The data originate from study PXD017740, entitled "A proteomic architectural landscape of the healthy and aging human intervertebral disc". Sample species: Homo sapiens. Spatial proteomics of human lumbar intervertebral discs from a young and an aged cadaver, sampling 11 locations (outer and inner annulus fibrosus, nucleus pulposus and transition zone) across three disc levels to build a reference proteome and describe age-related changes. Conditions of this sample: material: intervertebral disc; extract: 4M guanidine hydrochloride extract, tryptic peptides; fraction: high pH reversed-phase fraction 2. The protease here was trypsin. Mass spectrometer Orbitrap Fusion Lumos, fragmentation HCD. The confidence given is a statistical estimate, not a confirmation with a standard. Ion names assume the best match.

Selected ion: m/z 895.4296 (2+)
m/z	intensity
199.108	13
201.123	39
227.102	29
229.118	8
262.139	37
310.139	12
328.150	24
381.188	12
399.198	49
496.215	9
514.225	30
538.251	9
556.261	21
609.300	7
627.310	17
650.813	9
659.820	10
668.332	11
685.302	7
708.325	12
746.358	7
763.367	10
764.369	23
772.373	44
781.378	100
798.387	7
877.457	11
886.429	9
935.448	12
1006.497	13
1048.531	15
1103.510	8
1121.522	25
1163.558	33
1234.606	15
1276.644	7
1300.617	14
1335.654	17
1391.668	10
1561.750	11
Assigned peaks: y2 +N(deam)K 262.139 | y3 +H 399.198 | y4 +D 514.225 | y5 +L 627.310 | y6 +H 764.369 | y7 +L 877.457 | y8 +E 1006.497 | y9 +N(deam) 1121.522 | y10 +L 1234.606 | y11 +T 1335.654 | y11++ 668.332 | y13 +PE 1561.750 | y13++ 781.378 | b2 +DL 229.118 | b5 +PET 556.261 | b10 1163.558 | b11 +L 1276.644 | b12 +D 1391.668 | y3-H2O 381.188 | y4-H2O 496.215 | y5-H2O 609.300 | y6-H2O 746.358 | y9-H2O 1103.510 | y11-NH3++ 659.820 | y13-H2O++ 772.373 | b5-H2O 538.251 | a2 201.123 | precursor-H2O++ 886.429 | internal PE-CO 199.108 | internal PE 227.102 | internal PET-H2O 310.139 | internal PET 328.150 | internal PETLN(deam)E 685.302
Peptide call: DLPETLN(deam)ELHLDHN(deam)K - 99%
Modifications: deamidation on N7 and deamidation on N14
Calculated monoisotopic mass: 1788.8530 Da
Explained intensity: 90%
Backbone bonds with an ion: 11 of 14
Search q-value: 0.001
Source protein: Biglycan (BGN, P21810)
Observed mass: 1788.845 Da
Order not fixed by the main ion series: D1-L2, P3-E4, N14-K15